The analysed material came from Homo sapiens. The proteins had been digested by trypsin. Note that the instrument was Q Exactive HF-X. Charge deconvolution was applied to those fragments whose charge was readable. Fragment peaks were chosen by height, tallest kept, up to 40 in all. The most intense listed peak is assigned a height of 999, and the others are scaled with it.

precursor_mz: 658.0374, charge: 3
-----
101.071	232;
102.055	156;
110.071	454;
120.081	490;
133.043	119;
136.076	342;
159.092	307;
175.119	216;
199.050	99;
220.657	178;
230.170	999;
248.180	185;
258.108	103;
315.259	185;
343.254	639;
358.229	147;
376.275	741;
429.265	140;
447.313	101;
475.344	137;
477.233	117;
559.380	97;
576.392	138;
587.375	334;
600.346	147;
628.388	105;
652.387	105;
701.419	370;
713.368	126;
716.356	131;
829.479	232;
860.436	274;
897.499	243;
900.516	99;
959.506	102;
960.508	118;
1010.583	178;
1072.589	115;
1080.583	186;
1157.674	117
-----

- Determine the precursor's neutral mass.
  By the relation M = (m/z − 1.00728) × 3, M is 1971.090 Da.

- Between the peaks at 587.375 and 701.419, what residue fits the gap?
  Peak-to-peak difference 114.044; matches asparagine (N), residue mass 114.043.

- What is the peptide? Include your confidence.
  1. [+229.1629]-IPFNQALVFSNLHSR - high, 99%

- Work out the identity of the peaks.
  101.071 is immonium Q, 110.071 is immonium H, 120.081 is immonium F, 175.119 is y1, 230.170 is intact tag, 315.259 is a1, 343.254 is b1, 559.380 is a3, 587.375 is b3, 701.419 is b4, 713.368 is y6, 829.479 is b5, 860.436 is y7, 900.516 is b6, 959.506 is y8, 960.508 is y8 iso1, 1072.589 is y9